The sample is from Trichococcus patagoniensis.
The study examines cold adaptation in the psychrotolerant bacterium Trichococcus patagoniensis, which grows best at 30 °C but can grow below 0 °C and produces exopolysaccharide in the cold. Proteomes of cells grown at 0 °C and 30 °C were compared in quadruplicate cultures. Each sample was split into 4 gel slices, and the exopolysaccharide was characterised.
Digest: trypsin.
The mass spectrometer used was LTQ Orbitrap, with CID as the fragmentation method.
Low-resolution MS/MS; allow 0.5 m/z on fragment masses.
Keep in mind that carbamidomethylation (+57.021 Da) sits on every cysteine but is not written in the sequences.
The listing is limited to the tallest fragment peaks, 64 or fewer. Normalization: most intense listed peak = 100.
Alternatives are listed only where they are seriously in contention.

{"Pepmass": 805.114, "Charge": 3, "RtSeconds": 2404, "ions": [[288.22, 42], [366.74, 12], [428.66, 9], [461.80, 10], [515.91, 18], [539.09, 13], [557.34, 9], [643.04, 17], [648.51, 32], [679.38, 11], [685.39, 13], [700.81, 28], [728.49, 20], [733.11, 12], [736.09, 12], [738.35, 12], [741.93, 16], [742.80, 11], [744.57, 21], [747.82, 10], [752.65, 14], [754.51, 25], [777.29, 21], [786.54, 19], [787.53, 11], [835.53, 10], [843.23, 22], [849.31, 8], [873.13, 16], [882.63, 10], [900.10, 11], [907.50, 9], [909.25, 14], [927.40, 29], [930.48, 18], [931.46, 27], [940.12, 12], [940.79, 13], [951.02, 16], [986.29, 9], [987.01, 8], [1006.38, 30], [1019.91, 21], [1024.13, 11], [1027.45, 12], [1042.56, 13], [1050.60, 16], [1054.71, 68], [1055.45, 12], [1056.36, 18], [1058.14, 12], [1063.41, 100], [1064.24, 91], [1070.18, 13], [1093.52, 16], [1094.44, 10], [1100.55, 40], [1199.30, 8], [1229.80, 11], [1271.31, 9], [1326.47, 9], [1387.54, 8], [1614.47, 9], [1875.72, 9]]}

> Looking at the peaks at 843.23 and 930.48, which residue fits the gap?
Here the gap is 87.25, a match for serine (S) with its residue mass of 87.03.

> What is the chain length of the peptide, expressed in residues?
It contains 22 residues.

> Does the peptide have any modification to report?
No modifications to list.

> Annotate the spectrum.
288.22: y2, 843.23: y7, 930.48: y8, 1100.55: y10, 679.38: y12 2+, 951.02: y17 2+, 986.29: y18 2+, 1050.60: y19 2+, 700.81: y19 3+, 927.40: b9, 1056.36: b10, 835.53: b16 2+, 557.34: b16 3+, 900.10: b17 2+, 1006.38: b19 2+, 1063.41: b20 2+, 648.51: b12-H2O 2+, 1054.71: b20-H2O 2+

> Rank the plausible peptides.
EAIKAAETLEKEGISVEVIDLR
Confidence in the match: 99%

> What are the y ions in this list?
y2, y7, y8, y10, y12, y17, y18 and y19.

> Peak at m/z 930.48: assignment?
m/z: 930.48 | Ion: y8 | Description: the last 8 residues (SVEVIDLR), charge 1+

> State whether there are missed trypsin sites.
2, located after K4 and K11.